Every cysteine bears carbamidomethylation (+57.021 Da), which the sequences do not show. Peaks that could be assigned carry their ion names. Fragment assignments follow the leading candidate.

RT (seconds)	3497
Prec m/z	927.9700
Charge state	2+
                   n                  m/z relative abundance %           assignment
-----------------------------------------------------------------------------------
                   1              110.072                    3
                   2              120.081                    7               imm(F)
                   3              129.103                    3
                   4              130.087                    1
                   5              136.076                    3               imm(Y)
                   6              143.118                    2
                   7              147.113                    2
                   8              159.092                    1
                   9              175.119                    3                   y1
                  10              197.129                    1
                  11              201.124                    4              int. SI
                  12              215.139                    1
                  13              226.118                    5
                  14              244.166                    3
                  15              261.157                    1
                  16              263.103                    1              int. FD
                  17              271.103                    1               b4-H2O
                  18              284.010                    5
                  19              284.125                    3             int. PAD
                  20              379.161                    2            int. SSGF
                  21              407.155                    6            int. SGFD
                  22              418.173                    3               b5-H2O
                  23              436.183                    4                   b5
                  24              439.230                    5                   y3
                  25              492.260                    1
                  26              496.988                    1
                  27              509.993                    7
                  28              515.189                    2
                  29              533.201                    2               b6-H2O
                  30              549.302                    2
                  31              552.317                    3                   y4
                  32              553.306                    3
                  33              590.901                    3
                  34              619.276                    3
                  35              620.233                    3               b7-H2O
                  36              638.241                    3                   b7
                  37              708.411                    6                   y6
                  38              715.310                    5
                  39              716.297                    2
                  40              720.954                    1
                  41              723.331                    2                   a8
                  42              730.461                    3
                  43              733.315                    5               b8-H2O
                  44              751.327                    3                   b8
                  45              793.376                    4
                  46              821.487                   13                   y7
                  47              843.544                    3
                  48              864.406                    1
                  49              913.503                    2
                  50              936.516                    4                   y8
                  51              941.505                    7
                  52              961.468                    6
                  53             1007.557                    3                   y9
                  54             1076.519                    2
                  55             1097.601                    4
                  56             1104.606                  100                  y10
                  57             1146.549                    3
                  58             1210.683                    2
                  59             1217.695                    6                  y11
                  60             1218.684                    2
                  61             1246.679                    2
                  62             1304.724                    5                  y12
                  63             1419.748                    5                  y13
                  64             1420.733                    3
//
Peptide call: GSSGFDSIPADLGVIYTR [99%]
Elemental formula: C82H127N21O28 | Source protein: Saccharopine dehydrogenase-like oxidoreductase (SCCPDH, Q8NBX0) | Organism: Homo sapiens | Precursor neutral mass: 1853.925 Da

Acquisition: This sample is of Homo sapiens origin. Fragmentation mode: HCD.